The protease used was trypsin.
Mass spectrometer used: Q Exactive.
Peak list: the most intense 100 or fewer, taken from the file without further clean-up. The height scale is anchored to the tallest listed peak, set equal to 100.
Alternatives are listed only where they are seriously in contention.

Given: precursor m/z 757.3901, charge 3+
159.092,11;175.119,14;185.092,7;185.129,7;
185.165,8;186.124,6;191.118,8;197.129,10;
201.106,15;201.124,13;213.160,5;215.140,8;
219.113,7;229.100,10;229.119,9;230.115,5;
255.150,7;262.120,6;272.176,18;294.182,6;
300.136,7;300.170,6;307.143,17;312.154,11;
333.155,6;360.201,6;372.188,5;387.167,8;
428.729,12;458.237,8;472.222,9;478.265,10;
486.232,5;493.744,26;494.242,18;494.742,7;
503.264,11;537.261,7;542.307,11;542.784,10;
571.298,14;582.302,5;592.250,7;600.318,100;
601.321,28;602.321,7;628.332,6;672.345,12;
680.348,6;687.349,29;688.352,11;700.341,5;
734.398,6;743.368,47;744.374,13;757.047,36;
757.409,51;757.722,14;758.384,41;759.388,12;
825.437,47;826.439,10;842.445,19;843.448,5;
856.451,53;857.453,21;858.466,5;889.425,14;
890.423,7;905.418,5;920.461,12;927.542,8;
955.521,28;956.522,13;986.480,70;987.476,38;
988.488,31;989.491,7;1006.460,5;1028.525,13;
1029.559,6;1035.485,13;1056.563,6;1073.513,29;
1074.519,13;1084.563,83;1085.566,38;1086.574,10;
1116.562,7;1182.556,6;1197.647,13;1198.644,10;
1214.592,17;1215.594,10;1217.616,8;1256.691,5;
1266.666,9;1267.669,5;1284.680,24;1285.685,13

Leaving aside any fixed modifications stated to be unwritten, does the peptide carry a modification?
Yes, this peptide has carbamidomethylation on C20.

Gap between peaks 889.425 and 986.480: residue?
Gap: 97.055 | Match: proline (P) | Residue mass: 97.053

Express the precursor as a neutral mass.
M = (m/z − 1.00728) × 3 = 2269.148 Da.

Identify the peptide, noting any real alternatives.
ARTEGLDLVEISPMASPPVC[+57.0215]K (very high, 99%)

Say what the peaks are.
185.092 int SP, 185.165 int LV-CO, 197.129 int PV, 201.106 int PM-CO, 201.124 int IS, 213.160 int LV, 229.100 int PM, 229.119 int LD, 294.182 int PPV, 300.136 int PMA, 307.143 y2, 372.188 b7^2+, 387.167 int SPMA, 428.729 b8^2+, 458.237 b4, 478.265 b9^2+, 493.744 y9^2+, 494.242 y9^2+ isotope, 494.742 y9^2+ 2nd isotope, 503.264 y4, 537.261 y10^2+, 542.784 b10^2+, 600.318 y5, 601.321 y5 isotope, 602.321 y5 2nd isotope, 687.349 y6, 688.352 y6 isotope, 743.368 b7, 744.374 b7 isotope, 856.451 b8, 857.453 b8 isotope, 889.425 y8, 890.423 y8 isotope, 955.521 b9, 956.522 b9 isotope, 986.480 y9, 987.476 y9 isotope, 988.488 y9 2nd isotope, 989.491 y9 3rd isotope, 1056.563 a10, 1073.513 y10, 1074.519 y10 isotope, 1084.563 b10, 1085.566 b10 isotope, 1086.574 b10 2nd isotope, 1197.647 b11, 1198.644 b11 isotope, 1256.691 a12, 1266.666 b12-H2O, 1267.669 b12-H2O isotope, 1284.680 b12, 1285.685 b12 isotope
Likely co-fragmented peptide: AFNFDGEFNIANR/2 at m/z 757.85, with 175.119 y1, 219.113 b2, 333.155 b3, 360.201 y3, 734.398 y6, 920.461 y8, 1035.485 y9, 1182.556 y10